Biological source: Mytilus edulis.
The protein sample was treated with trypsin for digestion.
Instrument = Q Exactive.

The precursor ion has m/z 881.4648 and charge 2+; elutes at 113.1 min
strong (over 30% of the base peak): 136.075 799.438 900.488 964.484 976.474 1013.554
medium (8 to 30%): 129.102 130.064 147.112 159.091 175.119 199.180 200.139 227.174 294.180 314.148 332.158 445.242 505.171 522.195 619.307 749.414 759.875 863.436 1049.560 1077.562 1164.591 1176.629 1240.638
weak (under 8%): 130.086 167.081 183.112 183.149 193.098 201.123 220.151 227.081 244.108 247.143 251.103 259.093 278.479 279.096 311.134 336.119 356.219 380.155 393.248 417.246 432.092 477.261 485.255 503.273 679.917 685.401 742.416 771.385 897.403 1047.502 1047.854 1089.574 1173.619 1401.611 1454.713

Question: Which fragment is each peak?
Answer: 147.112 is y1+ +K; 294.180 is y2+ +F; 393.248 is y3+ +V; 749.414 is y6+ +LNE; 1049.560 is y9+ +GKD; 1164.591 is y10+ +D; 227.174 is b2+ +LL; 356.219 is b3+ +E; 485.255 is b4+ +E; 1240.638 is b11+; 129.102 is y1-H2O+; 130.086 is y1-NH3+; 619.307 is y5-NH3+; 759.875 is y13-NH3++; 199.180 is a2+

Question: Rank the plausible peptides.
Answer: LLEELDGKDLNEVFK - very high